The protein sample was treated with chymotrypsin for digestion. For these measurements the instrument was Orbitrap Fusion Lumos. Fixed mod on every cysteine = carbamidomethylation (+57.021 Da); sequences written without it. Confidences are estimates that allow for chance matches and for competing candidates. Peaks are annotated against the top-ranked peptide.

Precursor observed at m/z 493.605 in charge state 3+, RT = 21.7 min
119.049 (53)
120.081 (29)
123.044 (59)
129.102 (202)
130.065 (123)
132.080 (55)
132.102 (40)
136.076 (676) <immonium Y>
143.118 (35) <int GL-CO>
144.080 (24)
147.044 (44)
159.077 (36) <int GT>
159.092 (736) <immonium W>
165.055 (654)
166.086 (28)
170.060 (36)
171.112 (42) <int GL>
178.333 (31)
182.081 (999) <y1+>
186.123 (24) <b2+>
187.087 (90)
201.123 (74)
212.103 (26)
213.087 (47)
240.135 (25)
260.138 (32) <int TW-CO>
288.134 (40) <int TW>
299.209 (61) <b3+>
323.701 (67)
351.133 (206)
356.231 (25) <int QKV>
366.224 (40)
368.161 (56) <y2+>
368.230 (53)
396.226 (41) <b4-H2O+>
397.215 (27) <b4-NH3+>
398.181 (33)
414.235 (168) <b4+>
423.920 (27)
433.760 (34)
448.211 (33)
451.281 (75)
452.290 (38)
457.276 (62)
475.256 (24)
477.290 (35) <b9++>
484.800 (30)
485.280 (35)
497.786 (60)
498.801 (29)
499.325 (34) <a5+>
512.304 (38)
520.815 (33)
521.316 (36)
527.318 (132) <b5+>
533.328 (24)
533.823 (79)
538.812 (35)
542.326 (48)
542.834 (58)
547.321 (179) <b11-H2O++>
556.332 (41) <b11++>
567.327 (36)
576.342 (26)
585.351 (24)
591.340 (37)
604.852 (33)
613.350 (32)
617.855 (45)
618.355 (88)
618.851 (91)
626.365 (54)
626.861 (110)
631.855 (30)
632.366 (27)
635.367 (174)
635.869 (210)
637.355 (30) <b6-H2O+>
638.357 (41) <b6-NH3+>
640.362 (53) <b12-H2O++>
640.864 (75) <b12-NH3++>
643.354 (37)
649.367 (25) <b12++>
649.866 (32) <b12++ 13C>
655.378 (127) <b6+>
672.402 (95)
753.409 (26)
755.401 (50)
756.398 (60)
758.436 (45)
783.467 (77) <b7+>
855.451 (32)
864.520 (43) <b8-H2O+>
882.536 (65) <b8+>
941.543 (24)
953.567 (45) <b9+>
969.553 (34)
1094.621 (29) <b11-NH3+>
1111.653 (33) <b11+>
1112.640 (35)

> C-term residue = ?
Tyrosine, written Y.

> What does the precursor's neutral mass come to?
With 1.00728 as the proton mass, (m/z − 1.00728) × 3 = 1477.793 Da.

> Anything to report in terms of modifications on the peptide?
The answer is no.

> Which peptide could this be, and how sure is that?
KGLDIQKVAGTWY (0.99)

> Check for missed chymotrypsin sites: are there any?
Missed sites: 2, after L3 and W12.